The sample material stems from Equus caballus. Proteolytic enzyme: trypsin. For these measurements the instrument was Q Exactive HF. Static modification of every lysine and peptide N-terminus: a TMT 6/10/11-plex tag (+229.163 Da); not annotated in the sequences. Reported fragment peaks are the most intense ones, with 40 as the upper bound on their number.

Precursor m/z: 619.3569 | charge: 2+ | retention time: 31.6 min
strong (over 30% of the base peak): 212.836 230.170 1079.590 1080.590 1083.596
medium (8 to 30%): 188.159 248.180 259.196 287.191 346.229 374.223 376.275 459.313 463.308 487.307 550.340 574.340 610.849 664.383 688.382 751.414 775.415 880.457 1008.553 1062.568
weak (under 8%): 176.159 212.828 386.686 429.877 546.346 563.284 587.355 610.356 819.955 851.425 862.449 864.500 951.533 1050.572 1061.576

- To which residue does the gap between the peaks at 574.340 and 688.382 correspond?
  The match is asparagine (N): gap 114.042, residue mass 114.043.

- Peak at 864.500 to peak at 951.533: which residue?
  The observed gap, 87.033, agrees with the residue mass of serine (S), 87.032.

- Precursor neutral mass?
  The m/z less the proton mass (1.00728), all multiplied by 2, is 1236.699 Da.

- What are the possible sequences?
  GSLSNSSK
Assignment confidence: 0.99

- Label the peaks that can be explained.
  cleaved tag	230.170
a(1)+	259.196
b(1)+	287.191
a(2)+	346.229
b(2)+	374.223
y(1)+	376.275
a(3)+	459.313
y(2)+	463.308
b(3)+	487.307
a(4)+	546.346
y(3)+	550.340
b(4)+	574.340
p-H2O++	610.356
p-NH3++	610.849
y(4)+	664.383
b(5)+	688.382
y(5)+	751.414
b(6)+	775.415
b(7)+	862.449
y(6)+	864.500
y(7)+	951.533

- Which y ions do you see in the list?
  y1, y2, y3, y4, y5, y6 and y7.

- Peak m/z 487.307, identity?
  m/z 487.307 is labelled b(3)+, which refers to the first 3 residues (GSL), charge 1+.

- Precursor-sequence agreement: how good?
  Error in ppm: -7.0 (calculated m/z 619.3613).